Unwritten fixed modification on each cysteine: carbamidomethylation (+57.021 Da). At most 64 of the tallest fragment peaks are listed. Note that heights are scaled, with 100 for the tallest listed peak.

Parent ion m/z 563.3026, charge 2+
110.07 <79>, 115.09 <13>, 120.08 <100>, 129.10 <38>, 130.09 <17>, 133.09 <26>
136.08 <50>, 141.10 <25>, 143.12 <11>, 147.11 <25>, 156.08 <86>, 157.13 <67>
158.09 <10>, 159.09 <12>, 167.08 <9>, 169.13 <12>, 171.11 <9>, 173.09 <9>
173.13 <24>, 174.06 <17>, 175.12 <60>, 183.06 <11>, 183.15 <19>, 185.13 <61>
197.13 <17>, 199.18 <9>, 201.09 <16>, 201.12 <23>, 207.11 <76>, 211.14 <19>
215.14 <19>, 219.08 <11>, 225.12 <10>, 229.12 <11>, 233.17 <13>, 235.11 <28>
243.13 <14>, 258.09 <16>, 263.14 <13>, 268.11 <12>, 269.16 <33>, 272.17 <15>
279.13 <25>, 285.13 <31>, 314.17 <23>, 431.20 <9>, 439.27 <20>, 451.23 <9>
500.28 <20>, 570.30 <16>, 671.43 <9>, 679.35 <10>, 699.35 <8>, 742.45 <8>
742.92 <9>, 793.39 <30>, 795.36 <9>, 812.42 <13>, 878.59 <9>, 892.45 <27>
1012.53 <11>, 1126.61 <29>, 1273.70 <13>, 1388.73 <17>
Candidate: IAELEMGLLH
How sure: very strong, 99%
Alternative assignments: none found
Precursor mass error: +0.6 ppm
Intensity explained: 27%
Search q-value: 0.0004
Neutral mass: 1124.591 Da
Specificity: one end was not made by the enzyme
Peak labels: 156.08 y1+ | 110.07 imm H | 157.13 a2+ | 185.13 b2+ | 269.16 y2+ | 314.17 b3+ | 439.27 y4+ | 570.30 y5+ | 431.20 internal LEMG | 699.35 y6+

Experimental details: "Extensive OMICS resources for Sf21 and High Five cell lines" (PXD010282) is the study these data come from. Species in the dataset: Spodoptera frugiperda and Trichoplusia ni. Protease for the digest: trypsin. The peak lists were processed by MaxQuant, which moves fragments of known charge to their 1+ m/z.